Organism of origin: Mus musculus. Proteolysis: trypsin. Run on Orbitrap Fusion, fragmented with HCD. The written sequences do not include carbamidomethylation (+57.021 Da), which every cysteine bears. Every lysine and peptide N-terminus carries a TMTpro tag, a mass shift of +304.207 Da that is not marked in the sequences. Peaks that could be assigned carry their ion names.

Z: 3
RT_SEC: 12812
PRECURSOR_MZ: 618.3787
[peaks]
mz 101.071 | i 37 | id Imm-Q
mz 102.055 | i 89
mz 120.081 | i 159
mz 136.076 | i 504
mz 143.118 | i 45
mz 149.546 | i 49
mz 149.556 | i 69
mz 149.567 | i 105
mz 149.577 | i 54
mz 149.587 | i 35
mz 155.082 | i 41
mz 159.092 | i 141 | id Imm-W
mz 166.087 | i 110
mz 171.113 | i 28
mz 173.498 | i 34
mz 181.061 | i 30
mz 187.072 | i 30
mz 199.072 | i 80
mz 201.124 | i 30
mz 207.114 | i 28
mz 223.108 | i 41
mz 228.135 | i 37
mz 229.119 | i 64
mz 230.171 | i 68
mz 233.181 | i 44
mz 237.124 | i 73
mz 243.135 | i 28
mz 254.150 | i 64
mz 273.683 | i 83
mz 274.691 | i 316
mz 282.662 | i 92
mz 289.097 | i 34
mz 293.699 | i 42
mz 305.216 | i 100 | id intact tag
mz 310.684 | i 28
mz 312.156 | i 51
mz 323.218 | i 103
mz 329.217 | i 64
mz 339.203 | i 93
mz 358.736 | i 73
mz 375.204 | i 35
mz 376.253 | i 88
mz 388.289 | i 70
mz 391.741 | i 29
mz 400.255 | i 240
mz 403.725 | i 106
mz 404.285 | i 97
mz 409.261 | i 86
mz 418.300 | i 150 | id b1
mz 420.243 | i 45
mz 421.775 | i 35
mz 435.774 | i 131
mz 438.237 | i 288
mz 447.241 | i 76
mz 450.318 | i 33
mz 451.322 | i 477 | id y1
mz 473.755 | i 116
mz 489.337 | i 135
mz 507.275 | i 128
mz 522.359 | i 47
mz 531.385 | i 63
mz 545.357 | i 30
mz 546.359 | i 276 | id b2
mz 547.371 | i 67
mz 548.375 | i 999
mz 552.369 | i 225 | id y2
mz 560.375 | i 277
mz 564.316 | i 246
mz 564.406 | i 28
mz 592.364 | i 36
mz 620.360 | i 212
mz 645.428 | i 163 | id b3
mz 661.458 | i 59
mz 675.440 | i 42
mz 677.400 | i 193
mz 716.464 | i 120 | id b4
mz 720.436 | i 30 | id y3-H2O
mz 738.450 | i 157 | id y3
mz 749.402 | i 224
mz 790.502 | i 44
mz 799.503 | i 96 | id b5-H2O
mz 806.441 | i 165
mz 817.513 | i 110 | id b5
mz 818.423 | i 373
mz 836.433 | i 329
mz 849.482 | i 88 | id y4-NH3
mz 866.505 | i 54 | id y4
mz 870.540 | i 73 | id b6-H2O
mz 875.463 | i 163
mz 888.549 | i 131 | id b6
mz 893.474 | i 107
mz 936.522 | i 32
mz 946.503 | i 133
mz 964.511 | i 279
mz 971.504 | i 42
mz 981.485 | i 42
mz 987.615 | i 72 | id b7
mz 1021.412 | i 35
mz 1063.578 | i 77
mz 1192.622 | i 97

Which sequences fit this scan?
LQVATAVQWTK (prob. 0.99)
Likely interfering peptide: VCLESAVELPK [z=3] - y2 548.375, b2 564.316, y3 661.458, b3 677.400, y4 790.502, b4 806.441, b5 893.474, b6 964.511, b7 1063.578, b8 1192.622